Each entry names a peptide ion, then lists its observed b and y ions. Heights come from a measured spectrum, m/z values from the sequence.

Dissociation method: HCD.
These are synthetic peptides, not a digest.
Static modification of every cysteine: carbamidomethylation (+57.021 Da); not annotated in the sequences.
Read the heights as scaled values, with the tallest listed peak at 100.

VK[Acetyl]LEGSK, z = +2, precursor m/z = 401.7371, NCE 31
147.1128 39 y1
234.1448 13 y2
270.1812 38 b2
291.1663 52 y3
352.2029 8 y6^2
383.2653 5 b3
420.2089 36 y4
533.2930 100 y5
703.3985 74 y6

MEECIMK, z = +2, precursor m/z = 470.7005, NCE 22
147.1128 12 y1
261.0904 45 b2
278.1533 9 y2
390.1329 5 b3
391.2374 3 y3
405.1802 2 y6^2
550.1636 3 b4
551.2680 12 y4
663.2477 5 b5
680.3106 100 y5
794.2881 3 b6
809.3532 99 y6

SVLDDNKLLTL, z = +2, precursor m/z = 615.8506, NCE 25
132.1019 25 y1
187.1077 79 b2
233.1496 100 y2
300.1918 17 b3
346.2336 4 y3
415.2187 6 b4
443.2375 5 b8^2
466.2584 20 y8^2
499.7795 4 b9^2
522.8004 37 y9^2
550.3033 24 b10^2
644.2886 5 b6
701.4556 7 y6
772.3835 9 b7
816.4825 16 y7
885.4677 31 b8
931.5095 65 y8
998.5517 80 b9
1044.5935 80 y9
1099.5994 19 b10